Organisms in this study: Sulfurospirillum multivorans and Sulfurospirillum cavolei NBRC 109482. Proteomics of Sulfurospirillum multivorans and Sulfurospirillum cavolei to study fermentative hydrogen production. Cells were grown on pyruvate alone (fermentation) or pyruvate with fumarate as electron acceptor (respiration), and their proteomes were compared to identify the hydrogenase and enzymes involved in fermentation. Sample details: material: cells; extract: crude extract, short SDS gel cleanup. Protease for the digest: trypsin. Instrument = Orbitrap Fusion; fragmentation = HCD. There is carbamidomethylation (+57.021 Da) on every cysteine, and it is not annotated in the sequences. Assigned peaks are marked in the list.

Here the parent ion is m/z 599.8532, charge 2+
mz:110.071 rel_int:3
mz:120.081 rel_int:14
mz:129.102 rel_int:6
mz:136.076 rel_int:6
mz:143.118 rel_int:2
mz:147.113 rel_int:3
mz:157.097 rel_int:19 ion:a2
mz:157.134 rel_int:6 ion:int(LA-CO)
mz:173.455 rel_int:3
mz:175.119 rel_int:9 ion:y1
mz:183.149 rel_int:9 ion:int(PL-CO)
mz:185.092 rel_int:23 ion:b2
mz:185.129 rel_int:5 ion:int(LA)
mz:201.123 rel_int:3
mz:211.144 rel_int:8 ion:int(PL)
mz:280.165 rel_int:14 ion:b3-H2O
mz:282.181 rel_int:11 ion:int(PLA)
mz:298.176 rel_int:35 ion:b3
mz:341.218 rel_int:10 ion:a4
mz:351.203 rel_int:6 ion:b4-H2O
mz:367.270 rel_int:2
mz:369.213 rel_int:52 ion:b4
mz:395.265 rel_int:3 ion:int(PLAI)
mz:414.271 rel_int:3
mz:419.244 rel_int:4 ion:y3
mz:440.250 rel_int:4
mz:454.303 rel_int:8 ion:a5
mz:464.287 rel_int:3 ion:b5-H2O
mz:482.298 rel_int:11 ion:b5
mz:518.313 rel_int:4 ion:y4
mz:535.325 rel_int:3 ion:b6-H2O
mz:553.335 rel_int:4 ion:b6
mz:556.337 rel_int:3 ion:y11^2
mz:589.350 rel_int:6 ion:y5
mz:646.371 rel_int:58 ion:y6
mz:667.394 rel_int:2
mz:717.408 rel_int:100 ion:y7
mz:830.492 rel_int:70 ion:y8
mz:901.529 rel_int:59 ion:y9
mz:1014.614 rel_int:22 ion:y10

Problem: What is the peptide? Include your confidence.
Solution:
- SPLAIAGAVLMR (confidence 99%)

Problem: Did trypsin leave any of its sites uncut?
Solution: No site was missed.

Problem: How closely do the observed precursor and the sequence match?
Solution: Since the calculated m/z is 599.8525, the error works out to +1.2 ppm.

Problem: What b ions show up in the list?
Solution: b2, b3, b4, b5 and b6.